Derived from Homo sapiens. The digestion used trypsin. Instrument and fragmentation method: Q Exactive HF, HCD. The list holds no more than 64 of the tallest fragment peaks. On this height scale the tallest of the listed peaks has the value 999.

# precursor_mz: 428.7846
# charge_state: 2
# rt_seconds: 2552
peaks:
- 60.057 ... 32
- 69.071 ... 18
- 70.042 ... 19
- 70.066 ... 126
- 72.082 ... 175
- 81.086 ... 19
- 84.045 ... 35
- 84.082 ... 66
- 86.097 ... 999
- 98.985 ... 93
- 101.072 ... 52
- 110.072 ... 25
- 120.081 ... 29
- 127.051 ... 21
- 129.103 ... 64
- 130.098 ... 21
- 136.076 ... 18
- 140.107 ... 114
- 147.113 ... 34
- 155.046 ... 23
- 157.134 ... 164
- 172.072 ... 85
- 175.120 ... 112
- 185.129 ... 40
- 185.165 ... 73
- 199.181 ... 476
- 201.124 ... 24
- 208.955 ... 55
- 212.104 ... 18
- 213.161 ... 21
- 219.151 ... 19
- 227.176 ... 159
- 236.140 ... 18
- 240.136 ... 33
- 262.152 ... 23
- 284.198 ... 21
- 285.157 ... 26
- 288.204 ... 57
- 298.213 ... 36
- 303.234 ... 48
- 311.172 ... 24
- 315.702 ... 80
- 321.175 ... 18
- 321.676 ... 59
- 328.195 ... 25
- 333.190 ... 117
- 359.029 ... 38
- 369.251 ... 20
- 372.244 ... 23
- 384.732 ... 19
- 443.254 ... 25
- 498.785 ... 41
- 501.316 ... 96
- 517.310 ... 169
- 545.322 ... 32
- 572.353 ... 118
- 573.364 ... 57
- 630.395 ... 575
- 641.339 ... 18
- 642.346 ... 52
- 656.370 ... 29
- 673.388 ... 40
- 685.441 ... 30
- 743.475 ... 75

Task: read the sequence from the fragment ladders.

Since the precursor at m/z 428.7846 has charge 2+, its neutral mass is 855.555 Da.

Here is the y series, read from the C-terminus and starting from water plus a proton (19.018):
y1 175.120: +156.102 = R
y2 262.152: +87.032 = S
y3 333.190: +71.038 = A
y? 517.310: +184.120 = a gap that fits A + L/I (order open)
y? 630.395: +113.085 = L/I
y? 743.475: +113.080 = L/I
Gap from the last y ion to MH+: 113.09 = L/I

What the steps support is LLL[gap 184.120]ASR; they leave the rest open. L is written for L/I.

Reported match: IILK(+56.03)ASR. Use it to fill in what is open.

- K(+56.03): calculated 184.121, observed 184.120
The peptide's calculated mass is 855.554 Da.

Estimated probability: 90%
Fragment annotation: 86.097 Imm-L/I; 175.120 y1; 199.181 a2; 227.176 b2; 262.152 y2; 298.213 b5 2+; 315.702 y5 2+; 333.190 y3; 369.251 int LK(+56.03)A; 372.244 y6 2+; 517.310 y4; 630.395 y5; 743.475 y6